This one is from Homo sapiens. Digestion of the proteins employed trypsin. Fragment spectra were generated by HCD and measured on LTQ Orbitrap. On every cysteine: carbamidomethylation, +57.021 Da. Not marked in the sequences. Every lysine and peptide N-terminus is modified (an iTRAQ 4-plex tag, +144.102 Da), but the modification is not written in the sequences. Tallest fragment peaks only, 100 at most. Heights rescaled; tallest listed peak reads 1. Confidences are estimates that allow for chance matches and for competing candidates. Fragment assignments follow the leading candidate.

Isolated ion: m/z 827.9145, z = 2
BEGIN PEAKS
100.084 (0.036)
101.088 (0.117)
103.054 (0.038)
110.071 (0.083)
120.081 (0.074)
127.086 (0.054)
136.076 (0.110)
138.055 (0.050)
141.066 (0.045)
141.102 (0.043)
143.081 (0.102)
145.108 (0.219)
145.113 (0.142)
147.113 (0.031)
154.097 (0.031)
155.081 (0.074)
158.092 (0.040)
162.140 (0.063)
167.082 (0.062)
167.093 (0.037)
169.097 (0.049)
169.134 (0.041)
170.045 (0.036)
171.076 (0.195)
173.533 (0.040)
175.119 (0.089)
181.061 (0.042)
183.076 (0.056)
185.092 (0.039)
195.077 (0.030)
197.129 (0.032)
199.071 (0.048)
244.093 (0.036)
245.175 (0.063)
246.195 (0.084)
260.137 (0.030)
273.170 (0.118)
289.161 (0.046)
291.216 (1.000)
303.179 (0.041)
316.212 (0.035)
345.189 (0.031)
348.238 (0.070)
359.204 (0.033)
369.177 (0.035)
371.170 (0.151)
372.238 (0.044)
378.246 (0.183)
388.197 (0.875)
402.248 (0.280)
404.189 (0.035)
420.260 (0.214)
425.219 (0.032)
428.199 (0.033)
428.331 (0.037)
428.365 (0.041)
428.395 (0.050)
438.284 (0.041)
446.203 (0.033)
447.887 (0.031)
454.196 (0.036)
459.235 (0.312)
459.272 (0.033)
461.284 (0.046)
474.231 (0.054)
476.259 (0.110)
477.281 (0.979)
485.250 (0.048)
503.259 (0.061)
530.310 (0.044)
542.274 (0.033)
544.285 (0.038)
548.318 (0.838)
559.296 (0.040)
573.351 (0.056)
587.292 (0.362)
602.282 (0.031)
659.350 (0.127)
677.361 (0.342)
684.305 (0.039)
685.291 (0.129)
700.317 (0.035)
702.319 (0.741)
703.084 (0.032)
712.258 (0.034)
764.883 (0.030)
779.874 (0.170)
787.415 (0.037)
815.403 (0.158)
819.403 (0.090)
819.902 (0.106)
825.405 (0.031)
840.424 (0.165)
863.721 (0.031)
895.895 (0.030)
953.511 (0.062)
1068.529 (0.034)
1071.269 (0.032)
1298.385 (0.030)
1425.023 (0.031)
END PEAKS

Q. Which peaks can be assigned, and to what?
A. 291.22 -> y1 +K, 420.26 -> y2 +E, 477.28 -> y3 +G, 548.32 -> y4 +A, 677.36 -> y5 +E, 840.42 -> y6 +Y, 953.51 -> y7 +L, 1068.53 -> y8 +D, 273.17 -> b1 +Q, 388.20 -> b2 +D, 459.24 -> b3 +A, 587.29 -> b4 +Q, 702.32 -> b5 +D, 815.40 -> b6 +L, 402.25 -> y2-H2O, 459.27 -> y3-H2O, 530.31 -> y4-H2O, 659.35 -> y5-H2O, 371.17 -> b2-NH3, 684.31 -> b5-H2O, 685.29 -> b5-NH3, 245.18 -> a1, 559.30 -> a4, 787.42 -> a6, 819.40 -> p-NH3²⁺, 244.09 -> internal-QD, 136.08 -> Y immonium, 819.90 -> p-NH3²⁺ iso1

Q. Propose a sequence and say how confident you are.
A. QDAQDLYEAGEK
Certainty: 0.99

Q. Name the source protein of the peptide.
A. Annexin A4 (ANXA4, P09525), residues 173 to 184.

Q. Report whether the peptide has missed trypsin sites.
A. No missed cleavages.

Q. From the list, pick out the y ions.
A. y1, y2, y3, y4, y5, y6, y7 and y8.